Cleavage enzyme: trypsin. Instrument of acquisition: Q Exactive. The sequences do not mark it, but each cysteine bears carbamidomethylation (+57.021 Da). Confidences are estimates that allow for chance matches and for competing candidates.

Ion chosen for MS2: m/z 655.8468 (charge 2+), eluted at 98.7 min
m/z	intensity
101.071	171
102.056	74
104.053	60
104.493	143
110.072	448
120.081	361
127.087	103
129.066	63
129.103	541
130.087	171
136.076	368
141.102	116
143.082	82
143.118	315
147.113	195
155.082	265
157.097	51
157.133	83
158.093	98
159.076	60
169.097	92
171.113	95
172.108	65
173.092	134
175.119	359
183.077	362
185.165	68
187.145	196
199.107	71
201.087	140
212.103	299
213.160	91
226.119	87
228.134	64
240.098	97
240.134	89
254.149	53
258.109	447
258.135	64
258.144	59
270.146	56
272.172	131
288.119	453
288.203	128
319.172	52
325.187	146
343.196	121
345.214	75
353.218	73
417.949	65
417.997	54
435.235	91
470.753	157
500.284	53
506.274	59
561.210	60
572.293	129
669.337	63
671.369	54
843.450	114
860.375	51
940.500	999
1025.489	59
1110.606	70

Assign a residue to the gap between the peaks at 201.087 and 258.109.
Measured gap 57.022 versus residue mass 57.021: a match to glycine (G).

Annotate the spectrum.
ion	m/z
y1 +R	175.12
y2 +P	272.17
y3 +Y	435.24
y4 +H	572.29
y5 +V	671.37
y7 +TA	843.45
y8 +P	940.50
y8^2	470.75
y10 +GI	1110.61
b2 +EA	201.09
b3 +G	258.11
y1-NH3	158.09
b2-H2O	183.08
b3-H2O	240.10
a1	102.06
a2	173.09
internal AG-CO	101.07
internal AG	129.07
internal GI-CO	143.12
internal GI	171.11
internal PT	199.11
internal PTA	270.15
internal PTAVH	506.27
internal PTAVHY	669.34
H immonium	110.07
Y immonium	136.08

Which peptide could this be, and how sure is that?
EAGIPTAVHYPR (very strong, 99%)

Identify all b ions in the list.
b2 and b3.

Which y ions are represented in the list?
y1, y2, y3, y4, y5, y7, y8 and y10.

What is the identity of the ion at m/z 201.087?
m/z 201.087 is due to b2, that is, the first 2 residues (EA), charge 1+.